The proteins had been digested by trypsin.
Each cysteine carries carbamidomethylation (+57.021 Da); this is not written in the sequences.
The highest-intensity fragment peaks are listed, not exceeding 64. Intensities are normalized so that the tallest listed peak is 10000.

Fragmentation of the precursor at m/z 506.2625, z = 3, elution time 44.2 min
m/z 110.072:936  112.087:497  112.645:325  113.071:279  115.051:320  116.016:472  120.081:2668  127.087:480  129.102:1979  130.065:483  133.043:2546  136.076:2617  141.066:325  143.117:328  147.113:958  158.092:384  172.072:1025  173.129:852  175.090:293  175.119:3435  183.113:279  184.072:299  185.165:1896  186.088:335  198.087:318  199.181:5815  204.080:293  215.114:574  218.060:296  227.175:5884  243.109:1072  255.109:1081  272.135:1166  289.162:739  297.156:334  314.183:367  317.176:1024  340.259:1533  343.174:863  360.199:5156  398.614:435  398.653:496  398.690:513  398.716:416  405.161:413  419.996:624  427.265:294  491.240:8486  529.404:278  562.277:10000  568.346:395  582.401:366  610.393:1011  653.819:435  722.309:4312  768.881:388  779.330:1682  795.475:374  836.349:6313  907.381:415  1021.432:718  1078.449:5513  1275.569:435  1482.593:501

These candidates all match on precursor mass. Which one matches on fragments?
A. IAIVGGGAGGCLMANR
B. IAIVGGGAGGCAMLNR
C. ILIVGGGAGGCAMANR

C
Tally of matched b and y ions: 5 for A, 3 for B and 15 for C.

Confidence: 99%
Fragment ions: 112.09 is imm. R-NH3; 115.05 is internal GG; 133.04 is imm. C(cam); 158.09 is y1-NH3; 172.07 is internal GGG; 175.12 is y1; 186.09 is internal AN; 199.18 is a2; 218.06 is internal GC; 227.18 is b2; 243.11 is internal GGGA; 272.14 is y2-NH3; 289.16 is y2; 340.26 is b3; 343.17 is y3-NH3; 360.20 is y3; 491.24 is y4; 562.28 is y5; 582.40 is a7; 610.39 is b7; 722.31 is y6; 779.33 is y7; 795.48 is b10; 836.35 is y8; 907.38 is y9; 1021.43 is y11; 1078.45 is y12